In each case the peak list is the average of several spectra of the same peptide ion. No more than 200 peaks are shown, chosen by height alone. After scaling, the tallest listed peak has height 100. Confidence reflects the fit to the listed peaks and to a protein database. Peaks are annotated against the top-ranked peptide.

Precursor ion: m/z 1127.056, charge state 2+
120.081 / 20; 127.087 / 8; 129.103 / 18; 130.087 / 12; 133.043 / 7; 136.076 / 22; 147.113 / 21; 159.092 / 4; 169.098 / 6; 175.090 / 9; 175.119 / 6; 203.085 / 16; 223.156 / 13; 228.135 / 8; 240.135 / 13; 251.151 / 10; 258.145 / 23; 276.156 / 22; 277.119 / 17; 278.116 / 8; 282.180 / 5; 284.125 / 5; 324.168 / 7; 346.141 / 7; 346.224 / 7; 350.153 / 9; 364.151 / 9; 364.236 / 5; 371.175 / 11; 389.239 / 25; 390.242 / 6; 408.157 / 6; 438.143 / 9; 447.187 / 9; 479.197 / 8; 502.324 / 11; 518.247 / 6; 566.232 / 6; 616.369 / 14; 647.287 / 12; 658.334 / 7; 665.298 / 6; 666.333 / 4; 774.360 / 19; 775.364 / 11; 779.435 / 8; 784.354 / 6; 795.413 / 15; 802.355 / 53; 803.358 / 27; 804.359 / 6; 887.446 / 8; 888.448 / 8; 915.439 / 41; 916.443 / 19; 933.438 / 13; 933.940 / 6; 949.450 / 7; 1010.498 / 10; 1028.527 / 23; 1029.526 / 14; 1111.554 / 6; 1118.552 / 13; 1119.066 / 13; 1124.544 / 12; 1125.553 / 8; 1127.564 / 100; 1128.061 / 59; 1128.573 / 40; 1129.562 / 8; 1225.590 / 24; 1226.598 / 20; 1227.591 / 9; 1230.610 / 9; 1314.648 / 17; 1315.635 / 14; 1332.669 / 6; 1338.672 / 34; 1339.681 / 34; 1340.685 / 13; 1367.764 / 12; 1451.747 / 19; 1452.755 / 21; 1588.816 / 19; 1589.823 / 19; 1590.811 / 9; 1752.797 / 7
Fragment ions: immonium F = 120.081; y1-H2O = 129.103; y1-NH3 = 130.087; immonium C(cam) = 133.043; immonium Y = 136.076; y1 = 147.113; a2 = 175.090; b2 = 203.085; internal HI-CO = 223.156; internal NL = 228.135; internal HI = 251.151; y2-H2O = 258.145; y2 = 276.156; internal FE = 277.119; internal YN = 278.116; internal SVH = 324.168; internal FES-H2O = 346.141; b3 = 350.153; internal FES = 364.151; internal HIL = 364.236; y3 = 389.239; y3 iso1 = 390.242; internal MFE = 408.157; internal C[+57.0215]YN = 438.143; b4 = 479.197; y4 = 502.324; b5 = 566.232; y5 = 616.369; b6-H2O = 647.287; b6 = 665.298; a7 = 774.360; a7 iso1 = 775.364; y6 = 779.435; b7-H2O = 784.354; b7 = 802.355; b7 iso1 = 803.358; b7 iso2 = 804.359; a8 = 887.446; a8 iso1 = 888.448; b8 = 915.439; b8 iso1 = 916.443; y8 = 1010.498; b9 = 1028.527; b9 iso1 = 1029.526; b10-H2O = 1111.554; prec-NH3++ = 1118.552; prec-NH3++ iso1 = 1119.066; y9 = 1124.544; y9 iso1 = 1125.553; b10 = 1129.562; y10 = 1225.590; y10 iso1 = 1226.598; y10 iso2 = 1227.591; b12 = 1314.648; b12 iso1 = 1315.635; y11 = 1338.672; y11 iso1 = 1339.681; y11 iso2 = 1340.685; y12 = 1451.747; y12 iso1 = 1452.755; y13 = 1588.816; y13 iso1 = 1589.823; y13 iso2 = 1590.811
Candidate peptides:
1. AMFESVHILTNAC[+57.0215]YNLLEK (0.99)
Formula: C100H157N25O30S2 | Share of listed intensity explained: 72% | Protein: Aspartate ammonia-lyase (aspA, P0AC38) | Protein positions: 371-389 | Order not shown by the fragments: A1-M2

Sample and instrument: The sample analysed here came from Escherichia coli. The spectra were recorded with HCD fragmentation.